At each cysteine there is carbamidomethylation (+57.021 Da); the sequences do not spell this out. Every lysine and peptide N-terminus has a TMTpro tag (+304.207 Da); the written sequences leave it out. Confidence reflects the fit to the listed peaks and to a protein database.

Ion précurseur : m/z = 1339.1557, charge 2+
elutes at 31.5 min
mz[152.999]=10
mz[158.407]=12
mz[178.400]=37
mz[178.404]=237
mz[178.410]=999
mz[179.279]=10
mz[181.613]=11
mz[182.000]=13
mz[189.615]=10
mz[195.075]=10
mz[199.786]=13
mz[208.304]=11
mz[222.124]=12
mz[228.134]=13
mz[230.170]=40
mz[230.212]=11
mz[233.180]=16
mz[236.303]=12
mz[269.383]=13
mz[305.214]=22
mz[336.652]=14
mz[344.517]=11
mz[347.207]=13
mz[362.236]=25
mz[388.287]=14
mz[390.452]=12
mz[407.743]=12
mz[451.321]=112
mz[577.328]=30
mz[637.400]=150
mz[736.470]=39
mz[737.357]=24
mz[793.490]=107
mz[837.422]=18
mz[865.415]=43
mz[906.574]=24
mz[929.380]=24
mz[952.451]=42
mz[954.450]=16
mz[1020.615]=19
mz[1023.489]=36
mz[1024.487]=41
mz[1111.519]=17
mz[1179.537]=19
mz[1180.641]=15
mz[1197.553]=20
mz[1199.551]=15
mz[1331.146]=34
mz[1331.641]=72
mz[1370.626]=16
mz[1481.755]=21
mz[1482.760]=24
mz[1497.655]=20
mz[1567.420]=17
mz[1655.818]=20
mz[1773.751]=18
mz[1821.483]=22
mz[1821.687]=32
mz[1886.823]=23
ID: GSQCQSASSGNECNLGVWK
Assignment confidence: 0.99
Modified residues: only the fixed ones
Elemental formula: C98[13C]14H179N29[15N]4O38S2
Calculated mass: 2676.2881 Da
Precursor mass error: +3.3 ppm
Explained intensity: 29%
Backbone bonds with an ion: 14 of 18
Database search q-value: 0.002
Marked peaks:
y(1): 451.321
y(2): 637.400
y(3): 736.470
y(4): 793.490
y(5): 906.574
y(6): 1020.615
y(7): 1180.641
b(1): 362.236
b(3): 577.328
b(4): 737.357
b(5): 865.415
b(6): 952.451
b(7): 1023.489
b(9): 1197.553
b(12): 1497.655
b(9)-H2O: 1179.537
a(5): 837.422
cleaved tag: 305.214
b(7) 13C: 1024.487

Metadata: Source species: Homo sapiens. The sample: strain: HCT116; material: cell lysate; extract: soluble fraction after 48-58 °C heat gradient; multiplexed treatments: water control, O-acetyl-ADP-ribose, ADP-ribose, nicotinamide, NAD, AMP (1 mM each). Protein digestion was performed with trypsin. Setup: Orbitrap Fusion Lumos, HCD.